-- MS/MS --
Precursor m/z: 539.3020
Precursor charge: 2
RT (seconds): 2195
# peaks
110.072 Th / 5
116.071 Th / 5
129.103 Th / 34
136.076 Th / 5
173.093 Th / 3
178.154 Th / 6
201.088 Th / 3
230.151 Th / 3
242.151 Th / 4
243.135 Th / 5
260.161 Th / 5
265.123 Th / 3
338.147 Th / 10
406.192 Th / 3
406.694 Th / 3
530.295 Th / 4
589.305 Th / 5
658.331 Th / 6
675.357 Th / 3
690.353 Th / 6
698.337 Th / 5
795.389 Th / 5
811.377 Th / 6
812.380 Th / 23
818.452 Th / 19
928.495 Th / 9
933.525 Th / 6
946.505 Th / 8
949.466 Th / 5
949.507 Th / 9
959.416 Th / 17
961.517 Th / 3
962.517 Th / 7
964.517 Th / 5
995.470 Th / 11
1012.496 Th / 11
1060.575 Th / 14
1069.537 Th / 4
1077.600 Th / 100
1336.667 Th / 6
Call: KMSEITKQL [near certain]
Modifications: none; Chemical formula: C46H84N12O15S; Mass error: -0.5 ppm; Matched intensity: 43%; Bonds covered: 5 of 8; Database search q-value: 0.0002; Protein: Unconventional myosin-Vc (MYO5C, Q9NQX4); Location: 1102-1110; Protein's organism: Homo sapiens; Precursor neutral mass: 1076.589 Da; Order not fixed by the main ion series: M2-I5
Peak annotations: y2-H2O (242.15) | y2-NH3 (243.14) | y2 (260.16) | precursor-H2O 2+ (530.30) | b5 (589.31) | b6 (690.35) | b7 (818.45) | b8-H2O (928.50) | b8 (946.51) | y8 (949.51) | precursor (1077.60)

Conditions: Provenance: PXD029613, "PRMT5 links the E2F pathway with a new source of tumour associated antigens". Sample source (organism): Homo sapiens. HLA class I complexes immunoprecipitated with W6/32 antibody, eluted with acetic acid, peptides separated on ProSwift RP-1S into two pooled fractions (even/odd), label-free, Orbitrap Fusion Lumos. Sample details: strain: HCT116; material: colon cancer cells. Data were acquired on peptides that had not been treated with a protease. Mass spectrometer used: Orbitrap Fusion Lumos.